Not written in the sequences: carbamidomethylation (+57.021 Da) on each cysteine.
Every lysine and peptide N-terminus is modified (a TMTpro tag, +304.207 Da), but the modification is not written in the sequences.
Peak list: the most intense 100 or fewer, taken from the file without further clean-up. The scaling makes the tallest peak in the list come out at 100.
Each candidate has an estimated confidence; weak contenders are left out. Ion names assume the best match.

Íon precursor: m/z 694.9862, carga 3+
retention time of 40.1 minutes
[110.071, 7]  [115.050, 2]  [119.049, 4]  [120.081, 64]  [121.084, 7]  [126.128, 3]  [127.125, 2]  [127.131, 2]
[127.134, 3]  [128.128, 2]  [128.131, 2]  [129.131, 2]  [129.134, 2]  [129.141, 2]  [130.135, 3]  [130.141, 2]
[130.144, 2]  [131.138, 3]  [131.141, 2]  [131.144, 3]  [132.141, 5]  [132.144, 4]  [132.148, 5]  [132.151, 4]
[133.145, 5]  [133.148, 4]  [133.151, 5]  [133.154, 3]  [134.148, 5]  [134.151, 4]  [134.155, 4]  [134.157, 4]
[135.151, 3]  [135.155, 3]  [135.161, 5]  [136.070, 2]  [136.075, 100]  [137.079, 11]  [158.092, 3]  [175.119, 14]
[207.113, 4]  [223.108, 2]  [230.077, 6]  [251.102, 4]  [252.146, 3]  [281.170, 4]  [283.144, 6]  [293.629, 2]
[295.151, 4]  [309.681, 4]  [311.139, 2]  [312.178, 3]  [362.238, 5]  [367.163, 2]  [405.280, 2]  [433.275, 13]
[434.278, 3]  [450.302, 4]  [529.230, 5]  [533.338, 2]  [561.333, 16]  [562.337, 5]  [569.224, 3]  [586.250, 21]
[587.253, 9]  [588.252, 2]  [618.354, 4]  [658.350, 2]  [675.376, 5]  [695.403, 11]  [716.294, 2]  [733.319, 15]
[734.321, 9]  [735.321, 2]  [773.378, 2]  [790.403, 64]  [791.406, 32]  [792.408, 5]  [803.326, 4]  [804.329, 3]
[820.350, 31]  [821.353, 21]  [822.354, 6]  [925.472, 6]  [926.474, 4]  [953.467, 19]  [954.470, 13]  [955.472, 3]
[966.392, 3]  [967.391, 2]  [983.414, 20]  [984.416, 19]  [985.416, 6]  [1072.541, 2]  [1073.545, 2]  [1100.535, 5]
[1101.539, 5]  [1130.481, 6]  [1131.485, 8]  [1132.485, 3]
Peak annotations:
110.071 → imm(H)
115.050 → int GG
120.081 → imm(F)
121.084 → imm(F) M+1
126.128 → tag reporter
127.125 → tag reporter
127.131 → tag reporter
127.134 → tag reporter
128.128 → tag reporter
128.131 → tag reporter
129.131 → tag reporter
129.134 → tag reporter
129.141 → tag reporter
130.135 → tag reporter
130.141 → tag reporter
130.144 → tag reporter
131.138 → tag reporter
131.141 → tag reporter
131.144 → tag reporter
132.141 → tag reporter
132.144 → tag reporter
132.148 → tag reporter
132.151 → tag reporter
133.145 → tag reporter
133.148 → tag reporter
133.151 → tag reporter
133.154 → tag reporter
134.148 → tag reporter
134.151 → tag reporter
134.155 → tag reporter
134.157 → tag reporter
135.151 → tag reporter
135.155 → tag reporter
135.161 → tag reporter
136.075 → imm(Y)
137.079 → imm(Y) M+1
158.092 → y(1)-NH3
175.119 → y(1)
223.108 → int YS-CO
230.077 → int GGD
251.102 → int YS
283.144 → int YF-CO
293.629 → y(5)^2
295.151 → y(2)-NH3
311.139 → int YF
312.178 → y(2)
362.238 → b(1)
367.163 → y(6)^2
405.280 → a(2)
433.275 → b(2)
434.278 → b(2) M+1
529.230 → y(4)
533.338 → a(3)
561.333 → b(3)
562.337 → b(3) M+1
569.224 → y(5)-NH3
586.250 → y(5)
587.253 → y(5) M+1
588.252 → y(5) M+2
618.354 → b(4)
658.350 → b(5)-NH3
675.376 → b(5)
716.294 → y(6)-NH3
733.319 → y(6)
734.321 → y(6) M+1
735.321 → y(6) M+2
773.378 → b(6)-NH3
790.403 → b(6)
791.406 → b(6) M+1
792.408 → b(6) M+2
803.326 → y(7)-NH3
804.329 → y(7)-NH3 M+1
820.350 → y(7)
821.353 → y(7) M+1
822.354 → y(7) M+2
925.472 → a(7)
926.474 → a(7) M+1
953.467 → b(7)
954.470 → b(7) M+1
955.472 → b(7) M+2
966.392 → y(8)-NH3
967.391 → y(8)-NH3 M+1
983.414 → y(8)
984.416 → y(8) M+1
985.416 → y(8) M+2
1072.541 → a(8)
1073.545 → a(8) M+1
1100.535 → b(8)
1101.539 → b(8) M+1
1130.481 → y(9)
Proposed peptides: {"GAQGGDYFYSFGGCHR": "confident"}
Molecular formula: C86[13C]7H128N24[15N]2O27S
Theoretical neutral mass: 2081.9338 Da
Precursor error: +1.4 ppm
Matched intensity: 94%
Backbone bonds with an ion: 14 of 15
Taxon: Homo sapiens
Measured neutral mass: 2081.937 Da
Order taken from the database: G13-C14

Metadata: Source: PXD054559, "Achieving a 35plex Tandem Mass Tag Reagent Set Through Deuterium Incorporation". The sample originates from Homo sapiens. Sample conditions: material: cells. The enzyme used for digestion was trypsin. For these spectra the fragmentation method was HCD.